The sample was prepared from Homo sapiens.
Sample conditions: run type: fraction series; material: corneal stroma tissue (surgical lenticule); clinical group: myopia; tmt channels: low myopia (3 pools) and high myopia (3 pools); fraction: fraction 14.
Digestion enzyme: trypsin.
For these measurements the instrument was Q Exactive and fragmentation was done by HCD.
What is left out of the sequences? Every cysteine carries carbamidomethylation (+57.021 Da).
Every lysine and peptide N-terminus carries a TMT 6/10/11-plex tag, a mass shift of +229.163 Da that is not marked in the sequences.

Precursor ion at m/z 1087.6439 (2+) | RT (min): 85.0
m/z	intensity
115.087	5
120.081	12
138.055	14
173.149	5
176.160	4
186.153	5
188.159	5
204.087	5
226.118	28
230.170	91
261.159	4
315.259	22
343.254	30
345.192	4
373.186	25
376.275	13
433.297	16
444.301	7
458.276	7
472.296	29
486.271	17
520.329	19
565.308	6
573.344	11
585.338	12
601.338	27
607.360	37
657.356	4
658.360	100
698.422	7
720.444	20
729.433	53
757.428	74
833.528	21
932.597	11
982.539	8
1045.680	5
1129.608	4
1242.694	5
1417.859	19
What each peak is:
  120.081 imm. F
  226.118 int. PQ
  230.170 whole tag
  261.159 int. FL
  315.259 a1+
  343.254 b1+
  373.186 int. PQF
  376.275 y1+
  433.297 y2+
  444.301 a2+
  472.296 b2+
  486.271 int. PQFL
  520.329 y3+
  573.344 a3+
  585.338 int. PQFLV
  601.338 b3+
  607.360 y4+
  658.360 b4+
  698.422 int. PQFLVL
  720.444 y5+
  729.433 a5+
  757.428 b5+
  833.528 y6+
  932.597 y7+
  982.539 b7+
  1045.680 y8+
  1129.608 b8+
  1242.694 b9+
  1417.859 y11+
Matches:
* IEEGVPQFLVLISSGK, probability 99%
Elemental formula: C95[13C]8H170N20[15N]2O28
Monoisotopic mass: 2173.2764 Da
Error: -1.4 ppm
Intensity explained: 92%
Bond coverage: 14 of 15
Source protein: Collagen alpha-3(VI) chain (COL6A3, P12111)
Species: Homo sapiens
Measured neutral mass: 2173.273 Da